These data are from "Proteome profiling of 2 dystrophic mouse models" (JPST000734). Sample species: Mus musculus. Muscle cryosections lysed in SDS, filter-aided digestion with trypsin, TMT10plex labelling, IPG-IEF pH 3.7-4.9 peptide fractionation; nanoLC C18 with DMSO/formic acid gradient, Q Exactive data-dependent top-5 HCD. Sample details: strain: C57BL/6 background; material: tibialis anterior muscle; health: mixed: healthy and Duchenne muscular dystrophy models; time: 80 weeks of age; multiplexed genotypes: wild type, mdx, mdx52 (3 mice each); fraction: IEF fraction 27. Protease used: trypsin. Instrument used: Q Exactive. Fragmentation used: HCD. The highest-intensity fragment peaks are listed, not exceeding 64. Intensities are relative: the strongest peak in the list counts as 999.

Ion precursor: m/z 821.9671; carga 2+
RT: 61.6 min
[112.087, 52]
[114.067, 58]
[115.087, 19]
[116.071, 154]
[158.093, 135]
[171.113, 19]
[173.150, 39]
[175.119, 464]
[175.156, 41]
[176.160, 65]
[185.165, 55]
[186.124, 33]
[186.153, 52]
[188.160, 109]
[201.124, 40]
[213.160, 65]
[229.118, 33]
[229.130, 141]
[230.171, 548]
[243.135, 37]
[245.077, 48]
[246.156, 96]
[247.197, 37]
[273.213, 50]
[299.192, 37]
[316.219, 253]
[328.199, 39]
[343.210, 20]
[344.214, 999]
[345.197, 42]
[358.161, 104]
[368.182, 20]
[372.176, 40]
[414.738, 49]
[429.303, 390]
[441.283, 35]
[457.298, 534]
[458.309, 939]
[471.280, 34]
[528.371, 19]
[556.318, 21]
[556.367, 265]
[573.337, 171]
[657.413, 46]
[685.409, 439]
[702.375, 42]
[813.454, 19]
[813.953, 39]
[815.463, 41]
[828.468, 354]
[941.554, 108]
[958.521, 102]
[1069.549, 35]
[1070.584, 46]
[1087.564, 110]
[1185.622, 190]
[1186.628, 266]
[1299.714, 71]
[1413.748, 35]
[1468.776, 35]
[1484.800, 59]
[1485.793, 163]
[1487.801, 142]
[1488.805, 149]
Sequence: [TMT6plex]-NIVEE[Methyl]IEDLVAR (confidence 0.90)
Mods: a TMT 6/10/11-plex tag on the N-terminus and methylation on E5
Chemical formula: C69[13C]4H124N17[15N]O24
Theoretical neutral mass: 1641.9140 Da
Bond coverage: 10 of 11
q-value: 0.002
Taxon: Mus musculus
Neutral mass: 1641.920 Da
Stretches of unproven order: L9-V10
Peak annotations: 112.087 imm. R-NH3, 158.093 y1-NH3, 171.113 VA internal, 175.119 y1, 185.165 IV-CO internal, 201.124 VE-CO internal, 213.160 IV internal, 229.118 VE internal, 229.130 y2-NH3, 230.171 intact tag, 243.135 IE internal, 245.077 ED internal, 246.156 y2, 316.219 a1, 328.199 y3-NH3, 344.214 b1, 358.161 IED internal, 372.176 VEE[Methyl] internal, 429.303 a2, 441.283 y4-NH3, 457.298 b2, 458.309 y4, 528.371 a3, 556.367 b3, 573.337 y5, 657.413 a4, 685.409 b4, 702.375 y6, 813.454 precursor-NH3(2+), 815.463 y7, 828.468 b5, 941.554 b6, 958.521 y8, 1069.549 y9-H2O, 1087.564 y9, 1185.622 b8, 1186.628 y10, 1299.714 y11